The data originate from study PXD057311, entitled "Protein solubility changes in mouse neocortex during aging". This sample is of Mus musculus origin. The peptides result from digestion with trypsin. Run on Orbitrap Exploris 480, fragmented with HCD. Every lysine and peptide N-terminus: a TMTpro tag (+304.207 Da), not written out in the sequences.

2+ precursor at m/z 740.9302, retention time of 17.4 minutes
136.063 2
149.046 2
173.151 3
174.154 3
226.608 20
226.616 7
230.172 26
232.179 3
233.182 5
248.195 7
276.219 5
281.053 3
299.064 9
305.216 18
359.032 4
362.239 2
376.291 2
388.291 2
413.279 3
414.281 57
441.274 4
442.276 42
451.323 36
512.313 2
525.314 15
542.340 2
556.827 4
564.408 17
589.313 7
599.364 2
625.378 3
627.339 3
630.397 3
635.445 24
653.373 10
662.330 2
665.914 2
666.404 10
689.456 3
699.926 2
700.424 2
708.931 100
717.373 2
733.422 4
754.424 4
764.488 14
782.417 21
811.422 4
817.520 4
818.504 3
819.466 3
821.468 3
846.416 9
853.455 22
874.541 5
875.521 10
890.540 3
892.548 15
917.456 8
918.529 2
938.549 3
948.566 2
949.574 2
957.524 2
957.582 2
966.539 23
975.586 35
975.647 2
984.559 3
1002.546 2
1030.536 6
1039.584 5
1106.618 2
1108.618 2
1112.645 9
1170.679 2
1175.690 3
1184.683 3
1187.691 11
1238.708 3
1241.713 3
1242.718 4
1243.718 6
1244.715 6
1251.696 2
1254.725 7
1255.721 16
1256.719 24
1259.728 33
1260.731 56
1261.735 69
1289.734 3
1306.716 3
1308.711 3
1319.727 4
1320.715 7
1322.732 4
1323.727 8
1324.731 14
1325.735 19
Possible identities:
#1 HM[Oxidation]QEALK [99%]
Mods: oxidation on M2 | Precursor error: +6.3 ppm | Bond coverage: 6 of 6 | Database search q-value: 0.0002 | Protein's organism: Mus musculus | Measured neutral mass: 1479.846 Da
Marked peaks: 305.216 cleaved tag, 414.281 a1, 442.276 b1, 451.323 y1, 525.314 b2-CH4SO, 564.408 y2, 589.313 b2, 635.445 y3, 653.373 b3-CH4SO, 708.931 parent-CH4SO^2, 717.373 b3, 764.488 y4, 782.417 b4-CH4SO, 846.416 b4, 853.455 b5-CH4SO, 874.541 y5-H2O, 875.521 y5-NH3, 892.548 y5, 917.456 b5, 966.539 b6-CH4SO, 975.586 y6-CH4SO, 1002.546 a6, 1030.536 b6, 1039.584 y6